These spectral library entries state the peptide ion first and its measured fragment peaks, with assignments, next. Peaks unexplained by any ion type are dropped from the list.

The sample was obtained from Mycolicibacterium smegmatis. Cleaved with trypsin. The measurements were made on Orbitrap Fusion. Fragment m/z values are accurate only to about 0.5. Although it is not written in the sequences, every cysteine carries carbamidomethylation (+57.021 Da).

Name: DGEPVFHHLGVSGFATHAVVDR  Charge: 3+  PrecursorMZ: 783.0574
175.2 51 y(1)
302.2 33 b(3)
536.9 30 y(10)²⁺
559.4 31 y(5)
580.5 28 y(11)²⁺
658.1 51 b(13)-H2O²⁺ or y(13)²⁺
667.2 36 b(13)²⁺
682.8 100 y(19)³⁺
696.3 27 y(6)
774.6 23 y(15)-H2O²⁺
797.5 32 y(7)
852.2 29 y(16)²⁺
1023.7 51 y(19)²⁺
1159.7 24 y(11)
Chance of being right: 99%

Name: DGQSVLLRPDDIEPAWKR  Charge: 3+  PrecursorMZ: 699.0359
157.1 9 y(1)-H2O
159.2 12 imm. W
173.0 9 b(2)
175.1 16 y(1)
284.1 7 b(3)-NH3
301.3 9 b(3)
329.3 21 y(5)²⁺
370.2 20 b(4)-H2O
613.7 8 y(10)²⁺
657.4 17 y(5)
692.1 13 y(11)²⁺
748.4 12 y(12)²⁺
805.2 60 y(13)²⁺
854.9 40 y(14)²⁺
898.2 100 y(15)²⁺
1226.8 10 y(10)
Chance of being right: 99%